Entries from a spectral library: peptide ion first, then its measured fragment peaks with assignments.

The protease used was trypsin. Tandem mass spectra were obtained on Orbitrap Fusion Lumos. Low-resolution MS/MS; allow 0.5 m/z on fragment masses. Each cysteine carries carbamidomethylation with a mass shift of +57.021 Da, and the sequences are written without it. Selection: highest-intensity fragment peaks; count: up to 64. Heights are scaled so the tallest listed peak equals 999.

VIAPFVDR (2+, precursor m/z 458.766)
817.6	122 [y7]
745.4	11
715.4	13
704.4	999 [y6]
701.4	64
687.4	65 [y6-NH3]
686.4	26 [y6-H2O]
643.4	11
633.4	717 [y5]
616.4	31 [y5-NH3]
588.4	39
579.5	11
573.3	19
568.4	12
536.3	192 [y4]
530.3	15
527.4	21
518.4	17
482.0	12
474.3	20
450.5	23
449.5	15
441.3	76
440.2	51
423.4	23
422.2	12
418.4	14
415.3	13
414.2	45
412.4	13
405.3	22
399.3	17
396.5	14
389.3	57 [y3]
387.4	20
384.5	13
376.4	12
369.1	22
352.8	78 [y6 2+]
344.1	38
341.2	18
330.2	13
328.2	14
327.3	12
326.2	11
317.3	355 [y5 2+]
313.2	13
310.2	15
299.2	14
295.2	12
290.1	22 [y2]
288.3	13
284.2	53 [b3]
273.2	13
268.4	22
245.2	17
217.1	42
213.2	241 [b2]
212.3	13
210.1	20
185.2	283 [a2]
175.1	54 [y1]
169.1	13
157.1	12
Posterior probability: 99%

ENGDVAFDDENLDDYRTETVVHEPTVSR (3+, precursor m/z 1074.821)
1883.8	23
1673.9	31 [y14]
1490.5	106 [y26 2+]
1461.5	68
1453.8	25
1404.4	256 [y24 2+]
1354.9	999 [y23 2+ or y12]
1345.9	143 [y23-H2O 2+]
1336.8	52 [y12-H2O]
1333.4	32
1324.5	44
1319.4	768 [y22 2+ or b12]
1310.4	114 [y22-H2O 2+]
1288.9	26
1254.9	23
1245.9	510 [y21 2+]
1236.9	98 [y21-H2O 2+ or y21-NH3 2+]
1188.4	394 [y20 2+]
1179.1	56 [y20-H2O 2+]
1166.8	23
1130.9	304 [y19 2+]
1124.6	48 [y10]
1121.7	126 [y19-H2O 2+]
1069.6	40
1066.3	143 [y18 2+]
1057.7	83
1049.1	48
1023.6	36 [y9]
1014.3	26
1009.3	76 [y17 2+]
1000.7	23
963.6	25
952.7	92 [y16 2+]
947.0	25
936.5	23
924.6	68 [y8]
895.2	230 [y15 2+]
887.6	26
880.3	25
837.7	490 [y14 2+]
828.6	35
825.4	85 [y7]
807.8	23
755.9	33 [y13 2+]
688.4	48 [y6]
569.3	24 [b6-H2O isotope]
568.2	47 [b6-H2O]
559.3	157 [y5]
541.3	30 [y5-H2O]
515.3	30 [b5]
497.3	65 [b5-H2O]
487.2	35 [a5]
470.1	28
469.2	56
434.1	24
416.1	45 [b4]
399.1	33
398.2	121 [b4-H2O]
381.2	27
352.1	30
335.1	24
287.1	27
283.1	25 [b3-H2O]
226.1	39 [b2-H2O]
Posterior probability: 99%

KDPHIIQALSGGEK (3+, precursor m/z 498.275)
1015.6	281 [y10]
994.5	106
989.6	132
903.6	95
902.5	685 [y9]
815.5	96
789.4	999 [y8]
772.4	684
771.5	153
704.5	238 [b6]
698.3	82
696.5	121
686.4	203
683.0	91 [y13 2+]
668.4	131
661.4	931 [y7]
652.6	103
643.6	118
641.5	319
633.6	114
625.5	512 [y12 2+]
616.6	123
591.3	740 [b5]
590.3	380 [y6]
581.4	82
577.4	148
576.7	227
574.4	128
573.3	376 [b5-H2O or y6-NH3]
569.3	91
563.3	136 [a5]
560.4	97
546.4	81
540.4	114
492.7	522 [precursor-H2O 3+]
489.6	144
488.5	177
487.2	213
486.2	90
480.4	81
478.2	766 [b4]
477.3	593 [y5]
472.3	98
461.3	315 [b4-NH3]
452.4	238
444.3	121
443.6	96
442.1	113
416.9	314 [b7 2+]
408.3	257
399.0	131
395.1	81
390.2	176 [y4]
386.4	194
352.8	152 [b6 2+]
348.3	99
338.6	138
296.8	96
296.1	246
287.3	138
244.2	95 [b2]
239.6	81
235.2	191
227.2	82
Posterior probability: 99%

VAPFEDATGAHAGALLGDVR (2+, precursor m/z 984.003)
1797.0	80 [y18]
1699.9	116 [y17]
1693.9	146 [b18]
1594.9	40
1552.9	144 [y16]
1523.7	212
1423.8	233 [y15]
1408.8	51 [b15]
1351.7	53
1308.8	224 [y14]
1295.7	54 [b14]
1279.6	42
1241.7	34
1237.7	346 [y13]
1224.7	38 [b13]
1219.8	42 [y13-H2O]
1167.6	66 [b12]
1150.6	47 [b12-NH3]
1136.7	403 [y12]
1125.6	52
1096.6	83 [b11]
1079.7	143 [y11]
1068.6	50 [a11]
1054.4	34
1035.6	49
1008.6	398 [y10]
997.5	91
974.9	93 [precursor-H2O 2+]
969.6	45
965.7	62
961.7	112
953.4	40
943.6	154
934.7	205 [y19 2+]
926.5	79
925.7	48
899.3	999 [y18 2+]
890.0	158 [y18-H2O 2+]
881.5	41
877.3	35
871.5	307 [y9]
855.5	34
850.7	101 [y17 2+]
841.4	56 [y17-H2O 2+]
810.5	37
800.5	266 [y8]
789.4	71
777.6	37
776.8	64
743.5	61 [y7]
735.4	44
712.7	96 [y15 2+]
672.5	69 [y6]
654.9	74 [y14 2+]
643.4	43
619.5	50 [y13 2+]
560.3	94
559.4	57 [y5]
489.3	141
446.3	49 [y4]
374.2	88
274.2	295 [y2]
245.1	37
217.2	43
Posterior probability: 99%